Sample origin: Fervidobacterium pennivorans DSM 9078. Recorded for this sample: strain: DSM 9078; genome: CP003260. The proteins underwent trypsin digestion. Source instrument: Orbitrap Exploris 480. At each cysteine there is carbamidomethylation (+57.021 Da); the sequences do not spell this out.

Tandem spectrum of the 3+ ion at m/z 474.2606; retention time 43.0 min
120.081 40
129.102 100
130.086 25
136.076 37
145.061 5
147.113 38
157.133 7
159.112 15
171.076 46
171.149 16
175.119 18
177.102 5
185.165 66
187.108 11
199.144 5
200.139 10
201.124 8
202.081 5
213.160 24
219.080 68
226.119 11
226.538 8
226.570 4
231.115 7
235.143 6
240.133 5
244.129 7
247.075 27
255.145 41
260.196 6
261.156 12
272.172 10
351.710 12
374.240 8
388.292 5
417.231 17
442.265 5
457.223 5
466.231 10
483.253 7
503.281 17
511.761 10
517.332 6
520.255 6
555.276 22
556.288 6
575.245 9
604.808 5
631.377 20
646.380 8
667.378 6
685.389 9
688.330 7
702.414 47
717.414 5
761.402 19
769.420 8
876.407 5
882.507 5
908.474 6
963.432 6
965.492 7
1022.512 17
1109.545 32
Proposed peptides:
#1 IVVSGGFDEEKIK	99%
Theoretical neutral mass: 1419.7609 Da | Mass error: -0.7 ppm | Share of listed intensity explained: 44% | Bonds covered: 11 of 12 | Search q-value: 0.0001 | Taxon: Fervidobacterium pennivorans | Observed mass: 1419.760 Da | Residues whose order the peaks leave open: I1-V2
Interpreted peaks: [(129.102, "y1-H2O"), (185.165, "a2"), (120.081, "imm(F)"), (147.113, "y1"), (1109.545, "y10"), (130.086, "y1-NH3"), (213.160, "b2"), (555.276, "y10^2+"), (761.402, "y6"), (1022.512, "y9"), (226.119, "int(VSG-H2O)"), (511.761, "y9^2+"), (646.380, "y5"), (244.129, "int(VSG)"), (965.492, "y8"), (483.253, "y8^2+"), (260.196, "y2"), (517.332, "y4"), (908.474, "y7"), (202.081, "int(SGG)"), (388.292, "y3"), (604.808, "y11^2+")]